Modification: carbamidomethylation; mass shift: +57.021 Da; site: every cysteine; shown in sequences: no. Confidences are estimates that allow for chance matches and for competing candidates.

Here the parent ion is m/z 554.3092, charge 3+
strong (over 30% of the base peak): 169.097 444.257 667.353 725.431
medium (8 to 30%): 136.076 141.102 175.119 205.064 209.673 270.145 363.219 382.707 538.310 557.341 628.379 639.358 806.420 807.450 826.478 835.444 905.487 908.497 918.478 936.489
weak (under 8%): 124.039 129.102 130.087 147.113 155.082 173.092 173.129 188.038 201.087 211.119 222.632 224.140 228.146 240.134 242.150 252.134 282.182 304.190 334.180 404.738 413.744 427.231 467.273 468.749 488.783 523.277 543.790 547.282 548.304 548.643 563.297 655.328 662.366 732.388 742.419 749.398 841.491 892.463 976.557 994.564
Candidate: ARPAAAEPATPALPATR
How sure: 99%
Modified residues: none | Molecular formula: C72H121N23O22 | Calculated mass: 1659.9057 Da | Precursor error: +0.1 ppm | Intensity explained: 78% | Backbone bonds with an ion: 11 of 16 | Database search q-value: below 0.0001 | Protein match: SIS domain-containing protein (H16_A1177, Q0KCF3) | Species: Cupriavidus necator | Precursor neutral mass: 1659.906 Da | Order not fixed by the main ion series: A1-R2, P3-A5, P14-T16
Assigned peaks: 725.431 -> y7 | 667.353 -> b7 | 444.257 -> y4 | 169.097 -> internal-PA | 363.219 -> y7++ | 835.444 -> b9 | 270.145 -> internal-PAT | 628.379 -> y6 | 538.310 -> b6 | 936.489 -> b10 | 557.341 -> y5 | 141.102 -> internal-PA-CO | 826.478 -> y8 | 639.358 -> a7 | 382.707 -> b8++ | 807.450 -> a9 | 908.497 -> a10 | 175.119 -> y1 | 918.478 -> b10-H2O | 404.738 -> y8-H2O++ | 548.643 -> precursor-H2O+++ 13C | 282.182 -> internal-PAL | 467.273 -> b5 | 548.304 -> precursor-H2O+++ | 252.134 -> internal-PAT-H2O | 488.783 -> y10-H2O++ | 173.092 -> internal-AT | 994.564 -> y10 | 413.744 -> y8++ | 228.146 -> b2 | 427.231 -> y4-NH3 | 468.749 -> b10++ | 334.180 -> b7++ | 201.087 -> internal-AE | 211.119 -> b2-NH3 | 240.134 -> internal-PAA | 222.632 -> y4++ | 155.082 -> internal-AT-H2O | 976.557 -> y10-H2O | 543.790 -> b12-H2O++
Probable co-eluting peptide: GM(ox)VGSVLM(ox)QR, 2+, precursor 555.28. Ions: 205.064 -> b2 | 563.297 -> y4 | 662.366 -> y5 | 749.398 -> y6 | 806.420 -> y7 | 905.487 -> y8

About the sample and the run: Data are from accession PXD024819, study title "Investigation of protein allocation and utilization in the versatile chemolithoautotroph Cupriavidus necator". Species of origin: Cupriavidus necator H16. Conditions of this sample: strain: H16 (DSM 428); genome: GCA_000009285.2; material: whole cells; setting: chemostat steady state; medium: minimal medium, ammonium limitation (fructose carbon source); dilution rate: 0.20 per hour. Proteins were proteolysed with trypsin. Fragmentation was carried out by HCD, with Q Exactive HF as the instrument.